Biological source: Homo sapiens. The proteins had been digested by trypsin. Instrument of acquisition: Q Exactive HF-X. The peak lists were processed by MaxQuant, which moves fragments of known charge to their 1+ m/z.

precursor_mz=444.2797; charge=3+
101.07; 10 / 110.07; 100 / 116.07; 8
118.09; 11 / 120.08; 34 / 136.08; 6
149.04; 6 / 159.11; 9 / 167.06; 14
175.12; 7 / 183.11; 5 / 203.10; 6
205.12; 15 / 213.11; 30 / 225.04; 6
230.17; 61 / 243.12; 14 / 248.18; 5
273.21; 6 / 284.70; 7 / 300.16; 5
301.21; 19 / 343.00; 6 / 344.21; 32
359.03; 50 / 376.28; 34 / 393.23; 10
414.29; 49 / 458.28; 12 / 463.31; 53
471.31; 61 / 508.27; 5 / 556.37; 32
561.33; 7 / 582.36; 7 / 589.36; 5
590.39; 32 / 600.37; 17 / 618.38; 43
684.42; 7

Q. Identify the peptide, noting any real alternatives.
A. {"(tmt)-ALGFLHSK(tmt)": "99%"}

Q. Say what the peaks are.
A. 376.28 = y1, 463.31 = y2, 600.37 = y3, 344.21 = y7+++, 301.21 = b1, 414.29 = b2, 471.31 = b3, 618.38 = b4, 582.36 = y3-H2O, 273.21 = a1, 590.39 = a4, 110.07 = imm. H, 120.08 = imm. F, 230.17 = cleaved tag